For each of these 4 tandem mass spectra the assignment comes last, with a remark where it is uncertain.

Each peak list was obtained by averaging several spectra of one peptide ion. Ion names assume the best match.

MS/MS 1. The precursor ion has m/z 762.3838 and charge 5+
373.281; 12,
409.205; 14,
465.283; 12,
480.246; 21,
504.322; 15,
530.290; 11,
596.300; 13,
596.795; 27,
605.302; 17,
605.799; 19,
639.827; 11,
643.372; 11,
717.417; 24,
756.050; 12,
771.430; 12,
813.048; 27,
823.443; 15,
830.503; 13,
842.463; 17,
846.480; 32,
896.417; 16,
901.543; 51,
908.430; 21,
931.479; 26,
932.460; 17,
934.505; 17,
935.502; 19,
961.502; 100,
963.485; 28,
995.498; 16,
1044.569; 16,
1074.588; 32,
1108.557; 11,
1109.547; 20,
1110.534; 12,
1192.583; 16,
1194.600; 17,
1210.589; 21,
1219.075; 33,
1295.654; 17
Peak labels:
y4	530.290
y5	643.372
b7	717.417
y6	771.430
b8	830.503
y7	842.463
b9	901.543
y23^3	908.430
b18-H2O^2	935.502
Candidate sequences: {"KTSSLSILAIAGVEPYQEKPGEEYMN(+0.98)EAQLAHFR": 0.55, "something else": 0.45}

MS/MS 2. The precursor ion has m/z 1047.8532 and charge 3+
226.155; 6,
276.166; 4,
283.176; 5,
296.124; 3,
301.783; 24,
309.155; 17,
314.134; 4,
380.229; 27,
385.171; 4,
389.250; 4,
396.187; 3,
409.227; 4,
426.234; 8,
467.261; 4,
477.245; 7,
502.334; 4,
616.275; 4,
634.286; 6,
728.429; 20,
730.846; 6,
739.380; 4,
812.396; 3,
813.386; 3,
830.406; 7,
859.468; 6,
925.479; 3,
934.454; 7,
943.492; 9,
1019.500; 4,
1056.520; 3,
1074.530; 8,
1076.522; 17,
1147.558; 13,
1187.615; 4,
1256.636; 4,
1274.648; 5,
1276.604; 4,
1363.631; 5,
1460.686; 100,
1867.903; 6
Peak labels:
y2	276.166
PSE-H2O internal	296.124
PGPG internal	309.155
PSE internal	314.134
PSEA internal	385.171
y3	389.250
y4	502.334
b6-H2O	616.275
b6	634.286
y6	728.429
y13^2	730.846
b8-H2O	812.396
b8-NH3	813.386
b8	830.406
y7	859.468
b9-H2O	925.479
y18^2	934.454
b9	943.492
y8	1019.500
b10-H2O	1056.520
b10	1074.530
y9	1076.522
y10	1147.558
b11	1187.615
b12-H2O	1256.636
b12	1274.648
y11	1276.604
y12	1363.631
y13	1460.686
y18	1867.903
Candidate sequences: {"LATM(+15.99)SNPVLMLSPGPGVPSEAGC(+57.02)MPELLTR": 0.99}

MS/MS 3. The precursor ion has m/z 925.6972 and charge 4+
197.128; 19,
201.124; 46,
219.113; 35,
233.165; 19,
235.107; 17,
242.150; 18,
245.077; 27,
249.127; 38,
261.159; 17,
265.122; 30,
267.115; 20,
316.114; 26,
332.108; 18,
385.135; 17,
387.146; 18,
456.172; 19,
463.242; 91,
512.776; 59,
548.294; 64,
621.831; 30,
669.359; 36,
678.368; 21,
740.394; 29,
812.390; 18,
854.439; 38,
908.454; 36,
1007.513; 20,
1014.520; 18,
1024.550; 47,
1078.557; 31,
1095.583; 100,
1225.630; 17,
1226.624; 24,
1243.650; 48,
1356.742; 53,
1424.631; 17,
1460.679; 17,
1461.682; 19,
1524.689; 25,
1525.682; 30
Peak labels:
AVA internal	242.150
y2	249.127
DEA internal	316.114
SDE internal	332.108
DEAA internal	387.146
b7	669.359
b8	740.394
b9	854.439
b10-NH3	908.454
b11-NH3	1007.513
b11	1024.550
b12-NH3	1078.557
b12	1095.583
b13-NH3	1225.630
b13-NH3 isotope	1226.624
y14-CH4SO	1460.679
y14-CH4SO isotope	1461.682
y14	1524.689
y14 isotope	1525.682
Candidate sequences: {"LGGAQEIANAVAFLASDEAAYITGETLHVNGGM(+15.99)YMV": 0.30, "LGGAQEIANAVAFLASDEAAYITGETLHVNGGMYM(+15.99)V": 0.30, "something else": 0.40}

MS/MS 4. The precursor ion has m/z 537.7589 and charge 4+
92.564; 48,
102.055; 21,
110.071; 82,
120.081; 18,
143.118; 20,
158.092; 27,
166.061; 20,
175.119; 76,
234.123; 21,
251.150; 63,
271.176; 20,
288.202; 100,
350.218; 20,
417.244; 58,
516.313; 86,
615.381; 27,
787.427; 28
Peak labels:
immonium E	102.055
immonium H	110.071
y1-NH3	158.092
y1	175.119
b2	251.150
y2-NH3	271.176
y2	288.202
b3	350.218
y3	417.244
y4	516.313
y5	615.381
y7	787.427
Candidate sequences: {"LHVHDENNECGIGDVVEIR": 0.90}

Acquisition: Source organism: Escherichia coli. Peptides were fragmented with HCD.